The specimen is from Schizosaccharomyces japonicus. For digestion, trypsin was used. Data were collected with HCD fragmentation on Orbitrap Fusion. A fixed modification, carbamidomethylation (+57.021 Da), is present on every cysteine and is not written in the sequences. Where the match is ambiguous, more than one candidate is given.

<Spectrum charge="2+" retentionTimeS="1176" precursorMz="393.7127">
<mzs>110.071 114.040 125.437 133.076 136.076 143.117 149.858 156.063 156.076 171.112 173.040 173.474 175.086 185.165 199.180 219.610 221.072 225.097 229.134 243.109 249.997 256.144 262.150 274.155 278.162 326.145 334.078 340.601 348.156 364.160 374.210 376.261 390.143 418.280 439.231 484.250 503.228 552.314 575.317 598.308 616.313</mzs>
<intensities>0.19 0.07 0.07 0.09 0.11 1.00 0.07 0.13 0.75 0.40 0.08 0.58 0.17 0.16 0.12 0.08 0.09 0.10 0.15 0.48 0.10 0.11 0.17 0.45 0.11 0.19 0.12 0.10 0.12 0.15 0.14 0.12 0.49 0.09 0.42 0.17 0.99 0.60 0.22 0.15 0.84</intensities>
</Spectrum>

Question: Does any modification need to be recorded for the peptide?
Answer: Yes, it has oxidation on M5.

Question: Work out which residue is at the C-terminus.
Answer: H (histidine).

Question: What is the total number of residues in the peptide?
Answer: It contains 7 residues.

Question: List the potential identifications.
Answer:
1. AVILM[+15.9949]SH 0.99

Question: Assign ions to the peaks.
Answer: 110.071: immonium H; 143.117: a2; 156.076: y1; 171.112: b2; 225.097: y2-H2O; 243.109: y2; 326.145: y3-CH4SO; 348.156: LM[+15.9949]S internal; 374.210: ILM[+15.9949] internal; 390.143: y3; 439.231: y4-CH4SO; 503.228: y4; 552.314: y5-CH4SO; 616.313: y5

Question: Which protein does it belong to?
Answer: Phosphoglycerate kinase (pgk1, B6K4U7), residues 57 to 63.

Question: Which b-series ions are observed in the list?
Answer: b2.

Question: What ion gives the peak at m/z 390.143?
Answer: m/z 390.143 is y3: the last 3 residues (MSH), charge 1+.